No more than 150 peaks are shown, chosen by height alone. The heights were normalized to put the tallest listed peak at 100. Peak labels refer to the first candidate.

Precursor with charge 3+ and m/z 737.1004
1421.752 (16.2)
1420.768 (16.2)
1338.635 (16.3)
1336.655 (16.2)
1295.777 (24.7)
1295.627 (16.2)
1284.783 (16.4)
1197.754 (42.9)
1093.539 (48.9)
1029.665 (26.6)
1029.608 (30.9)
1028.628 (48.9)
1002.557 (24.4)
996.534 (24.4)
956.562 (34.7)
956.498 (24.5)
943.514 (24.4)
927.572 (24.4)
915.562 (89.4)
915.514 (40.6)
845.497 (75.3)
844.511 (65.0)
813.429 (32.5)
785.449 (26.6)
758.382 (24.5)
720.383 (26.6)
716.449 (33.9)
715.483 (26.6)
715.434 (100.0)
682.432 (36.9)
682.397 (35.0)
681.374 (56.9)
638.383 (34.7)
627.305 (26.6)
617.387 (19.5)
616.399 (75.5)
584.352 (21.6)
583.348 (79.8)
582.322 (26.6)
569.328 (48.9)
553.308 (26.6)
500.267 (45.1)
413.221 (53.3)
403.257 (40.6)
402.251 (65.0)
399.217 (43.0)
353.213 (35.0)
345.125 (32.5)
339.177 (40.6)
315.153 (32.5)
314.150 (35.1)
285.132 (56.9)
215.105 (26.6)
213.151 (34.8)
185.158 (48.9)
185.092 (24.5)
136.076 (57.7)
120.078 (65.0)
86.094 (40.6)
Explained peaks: 402.251 = y4 | 715.434 = y7 +VTL | 915.514 = y9 +AE | 1028.628 = y10 +L | 399.217 = b4 | 569.328 = b6 +AV | 682.397 = b7 +L | 353.213 = int(PALA) | 86.094 = immonium L/I | 120.078 = immonium F
Peptide matches:
1. VLGEAVLPFSPALAEVTLGIGR	fairly confident
Chemical formula: C102H169N25O29
Monoisotopic mass: 2208.2518 Da
Precursor mass error: +12.5 ppm
Intensity explained: 23%
Cleavages seen: 7 of 21
Protein: Cell cycle checkpoint control protein RAD9A (RAD9A, Q99638)
Precursor neutral mass: 2208.279 Da
Stretches of unproven order: V1-E4, A5-V6, P8-A12, A14-E15, V16-L18, G19-R22

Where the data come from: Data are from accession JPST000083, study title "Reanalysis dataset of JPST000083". The sample was taken from Homo sapiens. Proteins were digested with trypsin. Measurements were performed with TripleTOF 5600 as the instrument.